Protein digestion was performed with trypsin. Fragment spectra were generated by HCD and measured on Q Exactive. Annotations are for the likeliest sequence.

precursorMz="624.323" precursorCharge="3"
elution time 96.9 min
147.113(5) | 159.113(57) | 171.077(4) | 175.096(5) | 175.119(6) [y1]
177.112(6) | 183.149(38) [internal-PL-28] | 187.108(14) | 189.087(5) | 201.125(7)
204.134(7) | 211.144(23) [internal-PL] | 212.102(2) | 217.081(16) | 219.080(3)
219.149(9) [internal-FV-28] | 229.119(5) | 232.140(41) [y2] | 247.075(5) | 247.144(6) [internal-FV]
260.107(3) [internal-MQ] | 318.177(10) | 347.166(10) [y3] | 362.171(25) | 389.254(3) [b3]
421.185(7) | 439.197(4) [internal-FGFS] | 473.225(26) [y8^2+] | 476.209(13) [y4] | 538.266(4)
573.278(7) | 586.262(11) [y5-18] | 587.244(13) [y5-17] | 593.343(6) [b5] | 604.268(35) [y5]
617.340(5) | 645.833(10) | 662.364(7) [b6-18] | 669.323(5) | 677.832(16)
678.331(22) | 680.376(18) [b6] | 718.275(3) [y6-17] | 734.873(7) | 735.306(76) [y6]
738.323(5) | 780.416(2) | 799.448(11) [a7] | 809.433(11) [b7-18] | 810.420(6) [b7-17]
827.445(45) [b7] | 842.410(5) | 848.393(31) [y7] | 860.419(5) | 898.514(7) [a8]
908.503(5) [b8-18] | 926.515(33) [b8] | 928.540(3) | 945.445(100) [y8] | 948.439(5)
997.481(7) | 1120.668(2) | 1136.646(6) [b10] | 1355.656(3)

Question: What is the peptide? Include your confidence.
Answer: KLFGFSFVPLMQEDGR - 99%

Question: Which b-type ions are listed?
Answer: b3, b5, b6, b7, b8 and b10.

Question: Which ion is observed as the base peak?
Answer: Peak m/z 945.445 -> y8: the last 8 residues (PLMQEDGR), charge 1+.